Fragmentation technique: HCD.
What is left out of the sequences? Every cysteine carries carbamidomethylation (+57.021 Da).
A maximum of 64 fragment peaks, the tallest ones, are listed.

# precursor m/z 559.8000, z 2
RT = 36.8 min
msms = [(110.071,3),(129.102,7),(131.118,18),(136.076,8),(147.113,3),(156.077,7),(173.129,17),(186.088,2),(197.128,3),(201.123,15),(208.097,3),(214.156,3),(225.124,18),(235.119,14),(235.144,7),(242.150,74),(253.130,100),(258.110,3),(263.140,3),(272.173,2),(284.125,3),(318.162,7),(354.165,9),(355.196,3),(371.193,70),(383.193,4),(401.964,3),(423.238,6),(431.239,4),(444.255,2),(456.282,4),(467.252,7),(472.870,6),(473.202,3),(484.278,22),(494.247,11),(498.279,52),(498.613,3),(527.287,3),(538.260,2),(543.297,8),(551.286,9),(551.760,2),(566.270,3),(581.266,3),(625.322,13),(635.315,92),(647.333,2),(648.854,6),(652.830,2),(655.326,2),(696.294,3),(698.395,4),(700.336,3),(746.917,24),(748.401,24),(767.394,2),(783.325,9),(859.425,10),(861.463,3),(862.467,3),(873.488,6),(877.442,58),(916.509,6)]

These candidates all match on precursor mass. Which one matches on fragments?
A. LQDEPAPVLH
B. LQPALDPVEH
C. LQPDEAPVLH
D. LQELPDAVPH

D; LQELPDAVPH. Tally of matched b and y ions: 3 for A, 3 for B, 3 for C and 12 for D.

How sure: probable
Fragment ions: imm(H) 110.07; y1 156.08; int VP 197.13; a2 214.16; b2-NH3 225.12; y2-H2O 235.12; b2 242.15; y2 253.13; int QE 258.11; int PDA 284.13; y6++ 318.16; b3-NH3 354.17; b3 371.19; int PDAV 383.19; y4 423.24; a4 456.28; b4-NH3 467.25; b4 484.28; y9-H2O++ 494.25; y5 538.26; prec-NH3++ 551.29; y6 635.32; y7 748.40; b7 767.39; y8-H2O 859.43; y8 877.44